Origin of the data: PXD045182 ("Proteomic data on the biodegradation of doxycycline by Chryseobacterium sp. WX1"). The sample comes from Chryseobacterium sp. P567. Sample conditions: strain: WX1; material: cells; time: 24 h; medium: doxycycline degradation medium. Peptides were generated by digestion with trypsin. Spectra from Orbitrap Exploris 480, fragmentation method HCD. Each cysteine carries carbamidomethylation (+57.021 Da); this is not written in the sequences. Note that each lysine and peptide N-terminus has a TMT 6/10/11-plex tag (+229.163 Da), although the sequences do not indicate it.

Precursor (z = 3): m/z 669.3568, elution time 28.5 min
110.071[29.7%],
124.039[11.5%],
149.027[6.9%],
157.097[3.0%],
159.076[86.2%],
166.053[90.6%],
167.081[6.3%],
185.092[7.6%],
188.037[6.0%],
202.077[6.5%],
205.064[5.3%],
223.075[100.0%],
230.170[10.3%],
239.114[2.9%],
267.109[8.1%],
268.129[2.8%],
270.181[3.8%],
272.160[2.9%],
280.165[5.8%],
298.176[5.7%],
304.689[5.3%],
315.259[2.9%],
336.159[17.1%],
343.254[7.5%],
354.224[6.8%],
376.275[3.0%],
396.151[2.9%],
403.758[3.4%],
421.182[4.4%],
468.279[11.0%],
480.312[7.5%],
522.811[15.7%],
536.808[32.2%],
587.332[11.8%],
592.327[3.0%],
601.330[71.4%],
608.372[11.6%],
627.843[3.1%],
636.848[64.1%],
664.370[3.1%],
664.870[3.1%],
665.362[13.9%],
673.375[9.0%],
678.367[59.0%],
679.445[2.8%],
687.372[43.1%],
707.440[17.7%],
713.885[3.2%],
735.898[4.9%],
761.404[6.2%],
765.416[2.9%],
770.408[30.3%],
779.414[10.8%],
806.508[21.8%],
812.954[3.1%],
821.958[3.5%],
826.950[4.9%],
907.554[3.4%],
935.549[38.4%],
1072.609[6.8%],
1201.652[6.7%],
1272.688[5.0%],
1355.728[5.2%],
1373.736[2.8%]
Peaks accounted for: 166.053 is y1+, 223.075 is y2+, 336.159 is y3+, 343.254 is b1+, 480.312 is b2+, 608.372 is b3+, 304.689 is b3++, 707.440 is b4+, 354.224 is b4++, 806.508 is b5+, 403.758 is b5++, 935.549 is b6+, 468.279 is b6++, 1072.609 is b7+, 536.808 is b7++, 1201.652 is b8+, 601.330 is b8++, 1272.688 is b9+, 636.848 is b9++, 1373.736 is b10+, 687.372 is b10++, 735.898 is b11++, 779.414 is b12++, 159.076 is y2-CH4SO+, 205.064 is y2-H2O+, 272.160 is y3-CH4SO+, 592.327 is b8-H2O++, 627.843 is b9-H2O++, 1355.728 is b10-H2O+, 678.367 is b10-H2O++, 770.408 is b12-H2O++, 826.950 is b13-H2O++, 315.259 is a1+, 679.445 is a4+, 907.554 is a6+, 157.097 is internal-PS-CO, 167.081 is internal-PS-H2O, 185.092 is internal-PS, 239.114 is internal-EH-CO, 267.109 is internal-EH, 280.165 is internal-PSI-H2O, 298.176 is internal-PSI, 396.151 is internal-EHE, 110.071 is Imm-H, 230.170 is whole tag
Call: LHQVVEHEATPSILGM[Oxidation]
Reliability: high, 99%
Runners-up: none found
Modified residues: oxidation on M16
Calculated mass: 2005.0506 Da
Precursor error: -1.0 ppm
Bonds covered: 15 of 15
Peptide ends: one end was not made by the enzyme
Residues the ladder does not order: none